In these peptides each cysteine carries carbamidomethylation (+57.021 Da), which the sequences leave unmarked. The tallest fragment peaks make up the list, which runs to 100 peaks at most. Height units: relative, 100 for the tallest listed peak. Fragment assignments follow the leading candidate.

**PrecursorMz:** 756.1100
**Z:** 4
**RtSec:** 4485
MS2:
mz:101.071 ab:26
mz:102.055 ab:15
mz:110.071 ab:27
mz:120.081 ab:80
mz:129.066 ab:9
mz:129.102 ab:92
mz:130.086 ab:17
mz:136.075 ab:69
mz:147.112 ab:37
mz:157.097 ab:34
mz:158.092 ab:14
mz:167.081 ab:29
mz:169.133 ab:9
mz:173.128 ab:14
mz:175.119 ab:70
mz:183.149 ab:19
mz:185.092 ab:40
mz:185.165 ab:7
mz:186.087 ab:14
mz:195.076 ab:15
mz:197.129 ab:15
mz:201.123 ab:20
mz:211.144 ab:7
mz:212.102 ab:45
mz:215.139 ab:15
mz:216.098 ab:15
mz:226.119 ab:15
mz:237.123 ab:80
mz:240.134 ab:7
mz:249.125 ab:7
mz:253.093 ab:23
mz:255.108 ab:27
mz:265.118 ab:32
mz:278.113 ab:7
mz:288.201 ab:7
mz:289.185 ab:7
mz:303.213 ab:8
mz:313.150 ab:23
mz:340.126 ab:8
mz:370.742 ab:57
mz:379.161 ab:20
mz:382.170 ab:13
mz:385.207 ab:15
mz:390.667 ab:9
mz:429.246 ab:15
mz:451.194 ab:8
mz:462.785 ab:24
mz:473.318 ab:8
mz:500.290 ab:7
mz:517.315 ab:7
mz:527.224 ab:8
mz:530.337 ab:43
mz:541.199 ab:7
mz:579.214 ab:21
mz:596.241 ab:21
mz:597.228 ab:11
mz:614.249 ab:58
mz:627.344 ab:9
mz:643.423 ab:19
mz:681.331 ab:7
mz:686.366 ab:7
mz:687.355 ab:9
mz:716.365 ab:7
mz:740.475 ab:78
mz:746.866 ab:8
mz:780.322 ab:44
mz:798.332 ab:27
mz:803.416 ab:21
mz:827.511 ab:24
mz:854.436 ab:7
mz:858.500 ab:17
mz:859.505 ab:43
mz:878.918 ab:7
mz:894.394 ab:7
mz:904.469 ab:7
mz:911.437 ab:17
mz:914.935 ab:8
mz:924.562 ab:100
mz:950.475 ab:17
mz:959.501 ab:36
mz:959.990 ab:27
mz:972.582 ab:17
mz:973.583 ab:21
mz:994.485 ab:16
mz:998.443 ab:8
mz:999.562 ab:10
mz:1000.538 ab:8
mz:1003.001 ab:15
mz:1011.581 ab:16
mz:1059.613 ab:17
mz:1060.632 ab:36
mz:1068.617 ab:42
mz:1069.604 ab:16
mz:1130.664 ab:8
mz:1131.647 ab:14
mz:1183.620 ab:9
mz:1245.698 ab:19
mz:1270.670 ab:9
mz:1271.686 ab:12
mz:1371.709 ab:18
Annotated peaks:
175.119 y1 +R
303.213 y2 +K
473.318 y4 +GI
530.337 y5 +G
643.423 y6 +L
740.475 y7 +P
370.742 y7^2
827.511 y8 +S
924.562 y9 +P
462.785 y9^2
1011.581 y10 +S
1068.617 y11 +G
1183.620 y12 +D
1270.670 y13 +S
1371.709 y14 +T
686.366 y14^2
803.416 y16^2 +SF
959.501 y19^2 +PNT
1003.001 y20^2 +S
158.092 y1-NH3
950.475 y19-H2O^2
994.485 y20-NH3^2
313.150 PNT internal
385.207 SPSI internal
101.071 Q immonium
120.081 F immonium
Suggested sequence: (ac)-M(ox)QNNSSPSISPNTSFTSDGSPSPLGGIKR
Match confidence: very high
Theoretical neutral mass: 3020.4145 Da | Share of listed intensity explained: 36% | Backbone bonds with an ion: 16 of 28 | Species: Homo sapiens | Order not shown by the fragments: M1-I9, P11-T13, S14-F15, G26-I27

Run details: Biological source: Homo sapiens. Sample details: strain: primary human umbilical vein endothelial cells (HUVEC); material: cells; extract: nuclear protein fraction; treatment: untreated control; method: Q Exactive, data-dependent label-free. Enzymatic digestion was performed using trypsin. Fragmentation used: HCD.